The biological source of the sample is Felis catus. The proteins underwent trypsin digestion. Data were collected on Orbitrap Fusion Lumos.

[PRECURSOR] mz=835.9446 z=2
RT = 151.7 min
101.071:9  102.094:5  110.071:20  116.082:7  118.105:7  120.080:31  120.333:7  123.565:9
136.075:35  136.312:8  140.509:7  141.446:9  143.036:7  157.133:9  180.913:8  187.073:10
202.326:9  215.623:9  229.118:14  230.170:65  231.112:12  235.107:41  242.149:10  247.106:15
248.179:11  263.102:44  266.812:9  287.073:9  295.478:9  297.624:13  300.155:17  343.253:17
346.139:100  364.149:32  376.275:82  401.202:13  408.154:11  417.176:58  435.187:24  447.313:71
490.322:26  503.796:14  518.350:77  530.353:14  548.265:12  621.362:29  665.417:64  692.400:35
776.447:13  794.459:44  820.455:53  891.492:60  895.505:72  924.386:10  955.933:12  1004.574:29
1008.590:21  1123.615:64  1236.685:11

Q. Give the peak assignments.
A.
  376.275 y1
  447.313 y2
  518.350 y3
  665.417 y4
  794.459 y5
  895.505 y6
  1008.590 y7
  1123.615 y8
  263.102 b2
  364.149 b3
  435.187 b4
  548.265 b5
  776.447 y5-H2O
  346.139 b3-H2O
  417.176 b4-H2O
  235.107 a2
  229.118 internal ID
  300.155 internal AID
  401.202 internal TAID
  120.080 immonium F
  230.170 cleaved tag

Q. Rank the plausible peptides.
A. DFTAIDLTEFAAK[TMT6plex], 99%

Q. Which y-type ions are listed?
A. y1, y2, y3, y4, y5, y6, y7 and y8.